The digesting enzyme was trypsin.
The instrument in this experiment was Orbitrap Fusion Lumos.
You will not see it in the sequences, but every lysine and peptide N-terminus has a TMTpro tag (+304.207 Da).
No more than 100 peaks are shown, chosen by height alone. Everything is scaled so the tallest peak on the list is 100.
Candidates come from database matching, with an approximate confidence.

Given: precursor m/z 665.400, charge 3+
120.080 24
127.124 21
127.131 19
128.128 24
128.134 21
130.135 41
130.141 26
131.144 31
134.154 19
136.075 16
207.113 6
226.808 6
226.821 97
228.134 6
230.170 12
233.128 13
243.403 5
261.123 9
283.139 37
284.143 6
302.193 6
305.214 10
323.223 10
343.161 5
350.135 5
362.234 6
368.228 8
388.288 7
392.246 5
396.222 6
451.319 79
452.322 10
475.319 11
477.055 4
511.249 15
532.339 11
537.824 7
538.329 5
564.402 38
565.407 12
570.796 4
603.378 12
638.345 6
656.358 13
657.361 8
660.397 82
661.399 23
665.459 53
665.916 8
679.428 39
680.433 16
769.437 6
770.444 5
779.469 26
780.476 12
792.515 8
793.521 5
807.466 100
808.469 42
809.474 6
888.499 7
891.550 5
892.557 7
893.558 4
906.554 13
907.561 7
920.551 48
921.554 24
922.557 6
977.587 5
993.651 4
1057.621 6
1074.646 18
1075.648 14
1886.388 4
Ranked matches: {"GIGAGFIPANLDLK": "99%"}
Modified residues: only the fixed ones; Chemical formula: C80[13C]14H154N18[15N]4O24; Matched intensity: 75%; Neutral mass: 1993.178 Da; Peptide ends: one end was not made by the enzyme; Order not shown by the fragments: none
Assigned peaks:
120.080 → immonium F
127.124 → reporter
127.131 → reporter
128.128 → reporter
128.134 → reporter
130.135 → reporter
130.141 → reporter
131.144 → reporter
134.154 → reporter
228.134 → int NL
283.139 → int PAN
284.143 → int PAN isotope
305.214 → tag ion
343.161 → int NLD
362.234 → b1
396.222 → int IPAN
451.319 → y1
452.322 → y1 isotope
475.319 → b2
511.249 → int PANLD
532.339 → b3
537.824 → y7++
538.329 → y7++ isotope
564.402 → y2
565.407 → y2 isotope
603.378 → b4
660.397 → b5
661.399 → b5 isotope
679.428 → y3
680.433 → y3 isotope
779.469 → a6
780.476 → a6 isotope
792.515 → y4
793.521 → y4 isotope
807.466 → b6
808.469 → b6 isotope
809.474 → b6 2nd isotope
892.557 → a7
893.558 → a7 isotope
906.554 → y5
907.561 → y5 isotope
920.551 → b7
921.554 → b7 isotope
922.557 → b7 2nd isotope
977.587 → y6
1057.621 → y7-NH3
1074.646 → y7
1075.648 → y7 isotope